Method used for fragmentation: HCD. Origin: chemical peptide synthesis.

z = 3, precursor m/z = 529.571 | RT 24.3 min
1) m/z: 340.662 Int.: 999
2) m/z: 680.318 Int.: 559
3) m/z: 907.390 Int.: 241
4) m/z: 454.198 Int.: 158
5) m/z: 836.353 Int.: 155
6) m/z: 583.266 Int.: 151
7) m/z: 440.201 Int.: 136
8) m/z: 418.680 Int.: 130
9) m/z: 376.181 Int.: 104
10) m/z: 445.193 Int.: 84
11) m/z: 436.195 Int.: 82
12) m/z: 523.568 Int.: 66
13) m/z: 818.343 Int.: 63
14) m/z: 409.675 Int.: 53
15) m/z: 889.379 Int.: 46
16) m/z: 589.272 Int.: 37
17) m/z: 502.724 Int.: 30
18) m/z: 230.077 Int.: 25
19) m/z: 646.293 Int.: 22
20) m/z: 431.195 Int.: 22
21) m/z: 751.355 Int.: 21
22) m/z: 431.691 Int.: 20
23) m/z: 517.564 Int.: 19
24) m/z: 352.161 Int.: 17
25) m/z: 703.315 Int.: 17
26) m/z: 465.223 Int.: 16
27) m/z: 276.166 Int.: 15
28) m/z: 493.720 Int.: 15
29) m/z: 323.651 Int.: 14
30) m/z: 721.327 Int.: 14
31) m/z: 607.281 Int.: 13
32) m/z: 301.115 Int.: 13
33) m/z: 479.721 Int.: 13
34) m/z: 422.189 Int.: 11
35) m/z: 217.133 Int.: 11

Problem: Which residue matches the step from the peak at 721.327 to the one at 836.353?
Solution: Gap of 115.026 observed, consistent with residue mass 115.027 for aspartate (D).

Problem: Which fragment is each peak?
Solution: 276.166 y2, 436.195 y3, 583.266 y4, 680.318 y5, 340.662 y5(2+), 751.355 y6, 376.181 y6(2+), 607.281 b5, 721.327 b7, 836.353 b8, 418.680 b8(2+), 907.390 b9, 454.198 b9(2+), 502.724 b10(2+), 589.272 b5-H2O, 646.293 b6-H2O, 323.651 b6-H2O(2+), 703.315 b7-H2O, 352.161 b7-H2O(2+), 818.343 b8-H2O, 409.675 b8-H2O(2+), 889.379 b9-H2O, 445.193 b9-H2O(2+), 493.720 b10-H2O(2+), 523.568 precursor-H2O(3+), 230.077 int(GGD), 301.115 int(GGDA), 431.195 int(DAPF)

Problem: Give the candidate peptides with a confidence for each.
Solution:
- ETRGYGGDAPFC(+57.02)TR 99%

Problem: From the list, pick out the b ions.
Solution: b5, b7, b8, b9 and b10.

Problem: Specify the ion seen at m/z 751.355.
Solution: m/z 751.355 is identified as y6, representing the last 6 residues (APFCTR), charge 1+.

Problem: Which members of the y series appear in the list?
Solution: y2, y3, y4, y5 and y6.